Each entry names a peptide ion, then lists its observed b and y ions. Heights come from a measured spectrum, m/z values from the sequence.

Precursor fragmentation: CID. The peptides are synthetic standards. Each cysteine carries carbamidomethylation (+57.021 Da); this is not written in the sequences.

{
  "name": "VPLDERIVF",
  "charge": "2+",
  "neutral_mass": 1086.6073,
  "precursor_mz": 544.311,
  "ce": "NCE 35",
  "peak_list": [[166.086, 3, "y1"], [197.128, 3, "b2"], [265.155, 3, "y2"], [310.213, 1, "b3"], [355.695, 2, "b6^2"], [412.237, 26, "b7^2"], [425.239, 3, "b4"], [446.250, 1, "y7^2"], [461.771, 34, "b8^2"], [494.777, 100, "y8^2"], [534.340, 4, "y4"], [663.382, 7, "y5"], [710.383, 1, "b6"], [778.409, 14, "y6"], [823.467, 11, "b7"], [891.493, 16, "y7"], [922.536, 8, "b8"], [988.546, 5, "y8"]]
}

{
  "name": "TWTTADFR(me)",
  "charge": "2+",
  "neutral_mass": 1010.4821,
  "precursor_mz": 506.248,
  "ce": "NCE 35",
  "peak_list": [[189.135, 4, "y1"], [288.134, 58, "b2"], [336.203, 16, "y2"], [389.182, 7, "b3"], [451.230, 8, "y3"], [455.725, 2, "y7^2"], [490.230, 5, "b4"], [522.267, 7, "y4"], [561.267, 2, "b5"], [623.315, 18, "y5"], [676.294, 7, "b6"], [724.362, 100, "y6"], [823.362, 1, "b7"]]
}

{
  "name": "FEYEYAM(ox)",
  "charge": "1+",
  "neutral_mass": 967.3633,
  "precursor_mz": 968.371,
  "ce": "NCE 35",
  "peak_list": [[277.118, 3, "b2"], [400.154, 30, "y3"], [440.182, 21, "b3"], [529.196, 9, "y4"], [569.224, 21, "b4"], [692.260, 38, "y5"], [732.288, 56, "b5"], [803.325, 100, "b6"], [821.302, 2, "y6"]]
}

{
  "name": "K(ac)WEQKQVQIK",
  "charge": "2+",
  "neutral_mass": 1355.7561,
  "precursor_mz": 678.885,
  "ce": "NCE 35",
  "peak_list": [[260.197, 91, "y2"], [357.192, 50, "b2"], [372.242, 4, "y6^2"], [388.255, 14, "y3"], [435.727, 6, "b6^2"], [436.272, 3, "y7^2"], [485.261, 17, "b7^2"], [486.235, 36, "b3"], [487.324, 34, "y4"], [500.793, 5, "y8^2"], [549.291, 28, "b8^2"], [593.833, 100, "y9^2"], [605.833, 18, "b9^2"], [614.293, 38, "b4"], [615.382, 34, "y5"], [742.388, 12, "b5"], [743.477, 35, "y6"], [870.447, 29, "b6"], [871.536, 50, "y7"], [969.515, 50, "b7"], [1000.579, 90, "y8"], [1097.574, 63, "b8"], [1186.658, 8, "y9"], [1210.658, 42, "b9"]]
}

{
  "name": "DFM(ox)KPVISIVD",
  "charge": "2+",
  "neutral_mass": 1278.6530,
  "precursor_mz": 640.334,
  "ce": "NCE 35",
  "peak_list": [[233.113, 10, "y2"], [263.103, 2, "b2"], [346.197, 1, "y3"], [410.138, 3, "b3"], [424.223, 2, "b7^2"], [433.229, 9, "y4"], [467.739, 4, "b8^2"], [509.286, 6, "y9^2"], [524.281, 26, "b9^2"], [538.233, 8, "b4"], [546.313, 3, "y5"], [573.815, 100, "b10^2"], [582.820, 5, "y10^2"], [734.354, 5, "b6"], [742.435, 6, "y7"], [847.438, 25, "b7"], [870.529, 4, "y8"], [934.470, 9, "b8"], [1017.565, 7, "y9"], [1047.554, 39, "b9"]]
}

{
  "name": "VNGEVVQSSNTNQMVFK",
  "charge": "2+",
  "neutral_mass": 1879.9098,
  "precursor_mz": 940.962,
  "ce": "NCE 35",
  "peak_list": [[294.181, 9, "y2"], [393.250, 8, "y3"], [400.183, 8, "b4"], [499.251, 12, "b5"], [524.290, 13, "y4"], [598.320, 10, "b6"], [652.349, 6, "y5"], [691.840, 4, "y12^2"], [726.378, 16, "b7"], [766.392, 14, "y6"], [805.896, 3, "y14^2"], [813.410, 6, "b8"], [834.406, 7, "y15^2"], [867.439, 14, "y7"], [891.428, 3, "y16^2"], [900.442, 6, "b9"], [981.482, 21, "y8"], [1014.485, 4, "b10"], [1068.514, 42, "y9"], [1115.533, 5, "b11"], [1155.546, 100, "y10"], [1229.576, 4, "b12"], [1283.605, 69, "y11"], [1357.634, 8, "b13"], [1382.673, 52, "y12"], [1481.742, 13, "y13"], [1488.675, 8, "b14"], [1587.743, 19, "b15"], [1610.784, 2, "y14"], [1667.806, 1, "y15"], [1734.812, 5, "b16"]]
}